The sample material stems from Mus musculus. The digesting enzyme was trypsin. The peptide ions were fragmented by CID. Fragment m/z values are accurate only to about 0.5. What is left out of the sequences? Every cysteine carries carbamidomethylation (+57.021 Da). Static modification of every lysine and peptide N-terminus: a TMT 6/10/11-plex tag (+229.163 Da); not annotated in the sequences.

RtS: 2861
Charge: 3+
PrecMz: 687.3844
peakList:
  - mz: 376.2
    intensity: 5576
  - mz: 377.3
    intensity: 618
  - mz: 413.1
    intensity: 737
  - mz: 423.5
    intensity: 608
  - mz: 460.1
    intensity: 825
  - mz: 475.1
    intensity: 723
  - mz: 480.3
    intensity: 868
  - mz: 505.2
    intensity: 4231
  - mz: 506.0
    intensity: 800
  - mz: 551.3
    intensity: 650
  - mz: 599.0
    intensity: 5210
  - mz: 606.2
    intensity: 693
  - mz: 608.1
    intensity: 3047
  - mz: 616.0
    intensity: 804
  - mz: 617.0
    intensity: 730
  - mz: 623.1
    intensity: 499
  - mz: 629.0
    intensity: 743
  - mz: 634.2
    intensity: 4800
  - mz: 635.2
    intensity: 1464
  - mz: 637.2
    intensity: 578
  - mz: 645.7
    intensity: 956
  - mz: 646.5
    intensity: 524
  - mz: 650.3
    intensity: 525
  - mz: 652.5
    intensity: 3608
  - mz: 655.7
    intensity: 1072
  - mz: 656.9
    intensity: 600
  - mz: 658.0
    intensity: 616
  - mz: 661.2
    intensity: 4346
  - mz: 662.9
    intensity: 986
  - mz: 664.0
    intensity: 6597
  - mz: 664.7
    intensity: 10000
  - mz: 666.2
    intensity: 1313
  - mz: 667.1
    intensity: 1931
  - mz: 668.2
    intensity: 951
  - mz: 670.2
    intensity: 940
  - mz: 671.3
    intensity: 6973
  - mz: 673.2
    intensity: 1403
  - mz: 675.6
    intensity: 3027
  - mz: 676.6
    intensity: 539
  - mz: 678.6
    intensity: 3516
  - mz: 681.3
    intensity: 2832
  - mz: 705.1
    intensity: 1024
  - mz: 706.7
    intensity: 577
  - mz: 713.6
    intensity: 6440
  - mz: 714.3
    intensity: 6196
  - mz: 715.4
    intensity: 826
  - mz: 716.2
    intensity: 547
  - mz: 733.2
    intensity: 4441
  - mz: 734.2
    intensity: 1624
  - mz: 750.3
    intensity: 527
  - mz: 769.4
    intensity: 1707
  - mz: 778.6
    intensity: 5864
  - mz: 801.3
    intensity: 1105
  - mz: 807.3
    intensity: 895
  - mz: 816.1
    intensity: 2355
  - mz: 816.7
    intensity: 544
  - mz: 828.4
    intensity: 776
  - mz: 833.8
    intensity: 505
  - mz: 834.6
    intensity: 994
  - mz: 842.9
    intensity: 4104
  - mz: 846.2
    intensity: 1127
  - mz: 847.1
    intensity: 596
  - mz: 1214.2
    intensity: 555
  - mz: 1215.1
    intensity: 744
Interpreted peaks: 376.2 is y_1, 505.2 is y_2, 634.2 is y_3, 733.2 is y_4, 846.2 is y_5, 480.3 is y_6++, 673.2 is y_10++, 551.3 is b_9++, 608.1 is b_10++, 664.7 is b_11++, 713.6 is b_12++, 778.6 is b_13++, 842.9 is b_14++, 828.4 is y_5-H2O, 599.0 is b_10-H2O++, 769.4 is b_13-H2O++, 833.8 is b_14-H2O++, 801.3 is a_6, 616.0 is y_9++ or y_3-H2O, 681.3 is precursor-H2O+++, 377.3 is y_1 iso1, 506.0 is y_2 iso1, 635.2 is y_3 iso1, 734.2 is y_4 iso1, 847.1 is y_5 iso1
Peptide: SQVNGNNGTLIVEEK (firm)
Modified residues: only the fixed ones | Elemental formula: C82[13C]8H152N22[15N]2O30 | Calculated mass: 2059.1315 Da | Error: -0.1 ppm | Explained intensity: 54% | Organism: Mus musculus